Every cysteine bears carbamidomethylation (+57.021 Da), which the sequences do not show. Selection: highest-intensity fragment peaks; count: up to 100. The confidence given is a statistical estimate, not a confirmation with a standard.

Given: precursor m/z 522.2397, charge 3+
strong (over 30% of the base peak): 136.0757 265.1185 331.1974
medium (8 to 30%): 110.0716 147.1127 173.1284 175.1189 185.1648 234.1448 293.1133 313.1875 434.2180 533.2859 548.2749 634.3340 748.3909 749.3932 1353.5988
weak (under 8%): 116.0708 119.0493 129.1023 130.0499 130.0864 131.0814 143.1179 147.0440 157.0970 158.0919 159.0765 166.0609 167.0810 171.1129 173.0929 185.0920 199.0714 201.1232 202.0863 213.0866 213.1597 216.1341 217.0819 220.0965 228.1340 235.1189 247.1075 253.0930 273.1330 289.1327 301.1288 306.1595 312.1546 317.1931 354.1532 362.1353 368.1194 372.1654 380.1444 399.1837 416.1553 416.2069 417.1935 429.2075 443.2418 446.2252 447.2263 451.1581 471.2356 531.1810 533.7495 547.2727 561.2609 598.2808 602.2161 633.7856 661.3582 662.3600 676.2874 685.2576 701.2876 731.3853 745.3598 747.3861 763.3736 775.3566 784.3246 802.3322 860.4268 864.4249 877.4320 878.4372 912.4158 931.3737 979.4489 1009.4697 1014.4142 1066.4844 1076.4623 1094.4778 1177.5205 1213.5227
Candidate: VAYHDDTETVQMR
How sure: 0.99
Monoisotopic mass: 1563.6988 Da | Precursor error: -0.9 ppm | Intensity explained: 34% | Backbone bonds with an ion: 10 of 12 | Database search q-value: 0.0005
Peak annotations: Imm-H 110.0716, Imm-Y 136.0757, a2 143.1179, y1-NH3 158.0919, b2 171.1129, y1 175.1189, y2-NH3 289.1327, y2 306.1595, int HDD 368.1194, int AYH 372.1654, int YHD 416.1553, y3-H2O 416.2069, y3-NH3 417.1935, y3 434.2180, a4 443.2418, b4 471.2356, int YHDD 531.1810, y4 533.2859, y5 634.3340, b6 701.2876, y6-H2O 745.3598, y6 763.3736, b7-H2O 784.3246, b7 802.3322, y7 864.4249, b8 931.3737, y8 979.4489, b9-H2O 1014.4142, y9-H2O 1076.4623, y9 1094.4778, y10-H2O 1213.5227

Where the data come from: Species listed for the study: Spodoptera frugiperda and Trichoplusia ni. Sample conditions: strain: Sf21; material: cells; extract: tryptic peptides, high pH reversed-phase prefractionated; method: MaxQuant Andromeda peak list, HCD FTMS. Digest: trypsin. Where isotope peaks gave a fragment's charge, it was converted to its singly charged m/z.